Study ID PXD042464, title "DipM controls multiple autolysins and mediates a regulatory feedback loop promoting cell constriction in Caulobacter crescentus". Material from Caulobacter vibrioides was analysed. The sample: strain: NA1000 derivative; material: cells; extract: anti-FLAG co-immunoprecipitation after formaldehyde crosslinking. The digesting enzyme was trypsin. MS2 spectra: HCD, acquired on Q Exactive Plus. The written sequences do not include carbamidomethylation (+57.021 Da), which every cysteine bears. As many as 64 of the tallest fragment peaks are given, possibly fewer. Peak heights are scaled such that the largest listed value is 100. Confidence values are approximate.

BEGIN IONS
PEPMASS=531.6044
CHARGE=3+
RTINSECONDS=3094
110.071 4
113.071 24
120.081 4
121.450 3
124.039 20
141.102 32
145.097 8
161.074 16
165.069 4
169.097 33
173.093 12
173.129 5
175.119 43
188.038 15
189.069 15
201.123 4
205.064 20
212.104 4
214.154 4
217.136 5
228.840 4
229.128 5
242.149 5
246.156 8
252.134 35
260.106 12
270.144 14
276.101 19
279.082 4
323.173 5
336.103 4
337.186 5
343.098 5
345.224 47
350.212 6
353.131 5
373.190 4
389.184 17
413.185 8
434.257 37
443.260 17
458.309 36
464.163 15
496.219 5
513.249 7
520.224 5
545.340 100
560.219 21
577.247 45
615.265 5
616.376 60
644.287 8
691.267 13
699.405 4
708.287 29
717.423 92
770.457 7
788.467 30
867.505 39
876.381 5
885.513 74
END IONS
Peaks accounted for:
y1: 175.119
y2: 246.156
y3: 345.224
y4: 458.309
y5: 545.340
y6: 616.376
y7: 717.423
y8: 788.467
y9: 885.513
y9^2+: 443.260
b2: 205.064
b3: 336.103
b4: 464.163
b5: 577.247
b6: 708.287
b8: 876.381
y2-NH3: 229.128
y7-H2O^2+: 350.212
y8-H2O: 770.457
y9-H2O: 867.505
y9-H2O^2+: 434.257
b5-CH4SO: 513.249
b5-NH3: 560.219
b6-CH4SO: 644.287
b6-NH3: 691.267
int(PA-CO): 141.102
int(AT-CO): 145.097
int(PA): 169.097
int(AT): 173.093
int(SL-CO): 173.129
int(SL): 201.123
int(QL-CO): 214.154
int(QL): 242.149
int(PAT-H2O): 252.134
int(MQ): 260.106
int(PAT): 270.144
int(M(ox)M): 279.082
int(MQL): 373.190
int(M(ox)MQL): 520.224
Likeliest peptide: GM(ox)MQLMPATASLVAR
ID confidence: fair, 80%
Other possibilities: GMM(ox)QLMPATASLVAR (speculative, 15%)
Too few site-determining ions to place the modification firmly.
Protein's organism: Caulobacter vibrioides | Observed mass: 1591.791 Da